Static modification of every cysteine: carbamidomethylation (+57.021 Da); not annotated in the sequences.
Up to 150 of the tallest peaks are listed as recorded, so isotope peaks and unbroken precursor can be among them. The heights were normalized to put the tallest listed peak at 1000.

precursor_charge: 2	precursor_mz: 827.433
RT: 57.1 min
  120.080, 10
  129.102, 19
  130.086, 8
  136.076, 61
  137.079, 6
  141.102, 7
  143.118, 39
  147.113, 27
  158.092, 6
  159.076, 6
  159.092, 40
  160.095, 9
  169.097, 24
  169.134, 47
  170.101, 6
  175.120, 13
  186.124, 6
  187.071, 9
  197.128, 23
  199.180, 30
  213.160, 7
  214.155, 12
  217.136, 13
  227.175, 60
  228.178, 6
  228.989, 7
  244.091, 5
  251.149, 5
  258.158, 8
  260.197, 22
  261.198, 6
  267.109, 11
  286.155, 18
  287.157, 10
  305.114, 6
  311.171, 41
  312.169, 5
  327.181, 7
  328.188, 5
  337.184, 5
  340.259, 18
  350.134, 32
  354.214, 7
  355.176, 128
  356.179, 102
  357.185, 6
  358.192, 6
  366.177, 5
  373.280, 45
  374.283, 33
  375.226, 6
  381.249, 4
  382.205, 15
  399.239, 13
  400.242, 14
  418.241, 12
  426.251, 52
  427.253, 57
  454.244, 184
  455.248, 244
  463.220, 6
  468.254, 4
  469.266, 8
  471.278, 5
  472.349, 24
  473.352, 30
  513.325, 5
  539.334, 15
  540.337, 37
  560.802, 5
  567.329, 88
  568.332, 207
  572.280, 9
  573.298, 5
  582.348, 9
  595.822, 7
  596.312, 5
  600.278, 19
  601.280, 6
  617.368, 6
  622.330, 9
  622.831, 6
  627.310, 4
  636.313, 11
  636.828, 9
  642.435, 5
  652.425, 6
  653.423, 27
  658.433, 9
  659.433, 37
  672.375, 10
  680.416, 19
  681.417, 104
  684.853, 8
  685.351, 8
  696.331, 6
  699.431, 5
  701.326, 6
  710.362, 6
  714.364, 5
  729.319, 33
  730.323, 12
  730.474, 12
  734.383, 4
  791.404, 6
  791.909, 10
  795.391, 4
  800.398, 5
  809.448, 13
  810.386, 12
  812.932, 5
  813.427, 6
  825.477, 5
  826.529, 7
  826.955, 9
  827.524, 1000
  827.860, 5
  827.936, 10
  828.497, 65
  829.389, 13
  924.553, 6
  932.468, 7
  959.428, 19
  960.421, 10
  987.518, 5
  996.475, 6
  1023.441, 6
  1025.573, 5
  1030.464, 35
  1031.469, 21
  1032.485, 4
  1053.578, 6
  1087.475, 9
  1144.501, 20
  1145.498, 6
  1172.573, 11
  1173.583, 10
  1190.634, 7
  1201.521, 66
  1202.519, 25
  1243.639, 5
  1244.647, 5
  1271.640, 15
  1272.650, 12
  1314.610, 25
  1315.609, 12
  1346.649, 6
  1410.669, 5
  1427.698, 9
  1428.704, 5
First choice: ILLLGGGGYNYDATAR - 99%
Modified residues: none
Molecular formula: C74H116N20O23
Intensity explained: 11%
Bonds covered: 9 of 15
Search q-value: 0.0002
Neutral mass: 1652.851 Da
Marked peaks: immonium Y at 136.076 | immonium Y iso1 at 137.079 | y1-NH3 at 158.092 | y1 at 175.120 | a2 at 199.180 | b2 at 227.175 | b2 iso1 at 228.178 | b3 at 340.259 | y4 at 418.241 | y6 at 696.331 | y9 at 1030.464 | y9 iso1 at 1031.469 | y10 at 1087.475 | y11 at 1144.501 | y11 iso1 at 1145.498 | y12 at 1201.521 | y12 iso1 at 1202.519 | y13 at 1314.610 | y13 iso1 at 1315.609 | y14-NH3 at 1410.669 | y14 at 1427.698 | y14 iso1 at 1428.704

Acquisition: Sample details: organism: Metallosphaera javensis; material: whole cells; treatment: none (host monoculture). Digestion of the proteins employed trypsin. Run on Orbitrap Exploris 480, fragmented with HCD.